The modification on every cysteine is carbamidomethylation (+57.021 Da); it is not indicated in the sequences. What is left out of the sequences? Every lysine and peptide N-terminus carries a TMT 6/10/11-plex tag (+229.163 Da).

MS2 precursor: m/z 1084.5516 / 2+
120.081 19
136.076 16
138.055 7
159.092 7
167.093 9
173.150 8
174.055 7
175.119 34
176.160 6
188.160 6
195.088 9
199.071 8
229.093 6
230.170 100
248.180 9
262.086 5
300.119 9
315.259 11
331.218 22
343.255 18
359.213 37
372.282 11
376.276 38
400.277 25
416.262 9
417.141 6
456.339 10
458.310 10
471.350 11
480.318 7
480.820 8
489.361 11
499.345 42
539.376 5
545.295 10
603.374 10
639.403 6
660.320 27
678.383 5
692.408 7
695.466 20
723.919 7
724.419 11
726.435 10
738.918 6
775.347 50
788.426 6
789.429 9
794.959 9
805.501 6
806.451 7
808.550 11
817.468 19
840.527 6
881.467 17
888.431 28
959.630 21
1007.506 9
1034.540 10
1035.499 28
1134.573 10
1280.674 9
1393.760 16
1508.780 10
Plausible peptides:
1. EWDDLFVNNNYLAAVR: confident, 99%
Modifications: only the fixed ones
Formula: C96[13C]4H147N24[15N]O29
Monoisotopic mass: 2167.0901 Da
Error: -0.7 ppm
Backbone bonds with an ion: 11 of 15
Residues whose order the peaks leave open: Y11-L12, A13-V15
Ion assignments:
175.119	y1 +R
416.262	y4 +AAV
692.408	y6 +YL
806.451	y7 +N
1034.540	y9 +NN
1280.674	y11 +FV
1393.760	y12 +L
1508.780	y13 +D
359.213	b1 +E
545.295	b2 +W
660.320	b3 +D
775.347	b4 +D
888.431	b5 +L
1035.499	b6 +F
1134.573	b7 +V
789.429	y7-NH3
331.218	a1
1007.506	a6
417.141	internal WDD
120.081	immonium F
136.076	immonium Y
159.092	immonium W
230.170	whole tag

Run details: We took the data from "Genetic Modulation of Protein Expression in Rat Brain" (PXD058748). Sample: Rattus norvegicus. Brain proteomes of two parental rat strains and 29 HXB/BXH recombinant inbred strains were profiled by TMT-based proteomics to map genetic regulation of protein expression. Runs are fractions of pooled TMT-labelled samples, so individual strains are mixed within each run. Sample conditions: material: whole brain. Proteins were subjected to digestion with trypsin. Mass spectrometer Orbitrap Fusion, fragmentation HCD.